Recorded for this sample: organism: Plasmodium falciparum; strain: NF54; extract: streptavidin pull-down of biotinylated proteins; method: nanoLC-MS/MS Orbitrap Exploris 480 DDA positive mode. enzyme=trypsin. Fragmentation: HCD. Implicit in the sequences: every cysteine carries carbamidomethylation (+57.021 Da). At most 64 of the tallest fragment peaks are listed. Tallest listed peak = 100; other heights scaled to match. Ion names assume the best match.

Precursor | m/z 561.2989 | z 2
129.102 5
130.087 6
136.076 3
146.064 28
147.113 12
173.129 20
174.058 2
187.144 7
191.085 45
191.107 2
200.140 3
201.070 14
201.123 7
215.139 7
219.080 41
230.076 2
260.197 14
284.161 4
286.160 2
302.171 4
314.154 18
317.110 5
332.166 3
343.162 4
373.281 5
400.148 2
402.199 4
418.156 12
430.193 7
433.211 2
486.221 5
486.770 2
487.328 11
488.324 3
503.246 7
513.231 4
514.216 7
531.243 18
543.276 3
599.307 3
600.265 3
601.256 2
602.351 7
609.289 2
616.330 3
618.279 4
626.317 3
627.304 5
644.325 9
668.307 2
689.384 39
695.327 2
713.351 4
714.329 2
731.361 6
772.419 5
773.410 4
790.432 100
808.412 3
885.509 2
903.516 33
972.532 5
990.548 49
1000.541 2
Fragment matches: 147.11 -> y1 +K, 260.20 -> y2 +L, 373.28 -> y3 +I, 487.33 -> y4 +N, 602.35 -> y5 +D, 689.38 -> y6 +S, 790.43 -> y7 +T, 903.52 -> y8 +I, 990.55 -> y9 +S, 219.08 -> b2 +MS, 332.17 -> b3 +I, 433.21 -> b4 +T, 129.10 -> y1-18, 130.09 -> y1-17, 772.42 -> y7-18, 773.41 -> y7-17, 885.51 -> y8-18, 972.53 -> y9-18, 486.77 -> y9-18^2+, 201.07 -> b2-18, 314.15 -> b3-18, 191.09 -> a2, 173.13 -> internal SI-28, 187.14 -> internal IT-28, 201.12 -> internal SI, 215.14 -> internal IT, 230.08 -> internal DN, 284.16 -> internal SIT-18, 302.17 -> internal SIT, 317.11 -> internal SDN, 343.16 -> internal DNI, 418.16 -> internal TSDN, 430.19 -> internal SDNI
Assignment: MSITSDNILK - 99%
PTMs: none; Formula: C47H84N12O17S; Monoisotopic mass: 1120.5798 Da; Mass error: +3.1 ppm; Bonds covered: 9 of 9; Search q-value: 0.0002